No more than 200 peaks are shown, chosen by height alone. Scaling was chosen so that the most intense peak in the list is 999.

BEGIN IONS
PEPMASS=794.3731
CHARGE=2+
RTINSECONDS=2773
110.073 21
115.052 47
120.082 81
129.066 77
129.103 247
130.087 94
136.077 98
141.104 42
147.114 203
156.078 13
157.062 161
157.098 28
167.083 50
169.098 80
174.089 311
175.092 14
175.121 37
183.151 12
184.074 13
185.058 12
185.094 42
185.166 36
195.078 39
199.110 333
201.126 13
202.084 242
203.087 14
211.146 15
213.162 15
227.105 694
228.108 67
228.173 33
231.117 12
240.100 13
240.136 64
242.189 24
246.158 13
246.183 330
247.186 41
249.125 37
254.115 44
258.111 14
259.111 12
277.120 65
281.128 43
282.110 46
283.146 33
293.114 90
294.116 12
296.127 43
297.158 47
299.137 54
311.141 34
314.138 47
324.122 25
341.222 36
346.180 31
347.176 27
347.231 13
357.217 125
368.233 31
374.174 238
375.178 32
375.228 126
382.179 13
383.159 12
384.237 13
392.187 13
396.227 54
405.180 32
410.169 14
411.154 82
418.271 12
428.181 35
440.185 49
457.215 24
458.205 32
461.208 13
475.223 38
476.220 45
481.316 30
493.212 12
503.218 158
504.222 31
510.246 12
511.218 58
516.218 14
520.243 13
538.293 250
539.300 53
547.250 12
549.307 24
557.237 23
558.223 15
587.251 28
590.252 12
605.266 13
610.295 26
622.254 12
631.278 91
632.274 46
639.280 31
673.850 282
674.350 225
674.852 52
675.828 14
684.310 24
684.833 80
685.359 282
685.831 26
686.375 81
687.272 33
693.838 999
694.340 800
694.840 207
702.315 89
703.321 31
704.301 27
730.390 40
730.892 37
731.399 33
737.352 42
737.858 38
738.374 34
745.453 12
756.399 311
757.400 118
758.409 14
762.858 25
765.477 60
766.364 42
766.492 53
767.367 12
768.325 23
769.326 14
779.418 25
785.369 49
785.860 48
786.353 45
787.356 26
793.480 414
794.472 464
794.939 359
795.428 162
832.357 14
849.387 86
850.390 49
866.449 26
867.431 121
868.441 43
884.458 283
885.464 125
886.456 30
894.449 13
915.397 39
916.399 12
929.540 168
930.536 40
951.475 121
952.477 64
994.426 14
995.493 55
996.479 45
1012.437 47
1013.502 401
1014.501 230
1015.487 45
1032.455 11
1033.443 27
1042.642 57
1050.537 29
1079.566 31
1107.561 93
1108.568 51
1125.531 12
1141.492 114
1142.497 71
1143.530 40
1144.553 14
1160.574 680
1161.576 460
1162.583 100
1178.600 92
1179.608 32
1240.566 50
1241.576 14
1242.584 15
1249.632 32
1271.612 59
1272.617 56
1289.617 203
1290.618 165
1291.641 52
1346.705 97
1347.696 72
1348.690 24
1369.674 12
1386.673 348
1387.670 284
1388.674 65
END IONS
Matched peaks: y11++ at 693.84, y11++ 13C at 694.34, PE internal at 227.11, y9 at 1160.57, y9 13C at 1161.58, y8 at 1013.50, y11 at 1386.67, PE-CO internal at 199.11, y2 at 246.18, a2 at 174.09, y6 at 756.40, y11 13C at 1387.67, y7 at 884.46, y5 at 685.36, y4 at 538.29, y1-H2O at 129.10, b2 at 202.08, PEF internal at 374.17, y8 13C at 1014.50, y11++ 13C2 at 694.84, y10 at 1289.62, y1 at 147.11, y10 13C at 1290.62, PEFE internal at 503.22, y3 at 375.23, y7 13C at 885.46, y3-H2O at 357.22, y7-NH3 at 867.43, y6 13C at 757.40, y9 13C2 at 1162.58, immonium Y at 136.08, y1-NH3 at 130.09, PEFEQ internal at 631.28, YE internal at 293.11, PEFEQA internal at 702.32, b4-NH3 at 411.15, immonium F at 120.08, y11-H2O++ at 684.83, PE internal 13C at 228.11, EF internal at 277.12, y11 13C2 at 1388.67, y10-H2O at 1271.61, y10-H2O 13C at 1272.62, y8-H2O at 995.49, b3 at 299.14, y4 13C at 539.30, SP-H2O internal at 167.08, FYE internal at 440.19, precursor-H2O++ at 785.37, precursor-NH3++ at 785.86, SPE internal at 314.14, b3-NH3 at 282.11, y8-NH3 at 996.48, FEQA internal at 476.22, y7-NH3 13C at 868.44, b3-H2O at 281.13, SPE-H2O internal at 296.13, SP internal at 185.09, y12++ at 737.35, y2 13C at 247.19, y12++ 13C at 737.86, EF-CO internal at 249.13, b4 at 428.18, FY internal at 311.14, FY-CO internal at 283.15, y2-H2O at 228.17, b6-NH3 at 687.27, PEF internal 13C at 375.18, FEQ internal at 405.18, PEFEQA internal 13C at 703.32, PEFE internal 13C at 504.22, SP-CO internal at 157.10, b6 at 704.30, b9-NH3 at 1033.44, QAF internal at 347.18, y7-H2O at 866.45, b5-H2O at 557.24, b5-NH3 at 558.22, a2 13C at 175.09, b7 at 832.36, b4-H2O at 410.17, EQ internal at 258.11, b2 13C at 203.09, y6 13C2 at 758.41, SPEF internal at 461.21, AFY internal at 382.18, YEV internal at 392.19, b2-H2O at 184.07, EQ-H2O internal at 240.10, EF-H2O internal at 259.11, b2-NH3 at 185.06, YE internal 13C at 294.12, b9-H2O at 1032.46
Proposed peptides:
  NSPEFEQAFYEVK (99%)
Chemical formula: C73H102N16O24
Calculated mass: 1586.7253 Da
Precursor error: +4.0 ppm
Explained intensity: 67%
Neutral mass: 1586.732 Da
Order not fixed by the main ion series: none

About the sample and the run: Sample from Homo sapiens. Peptides were fragmented with HCD.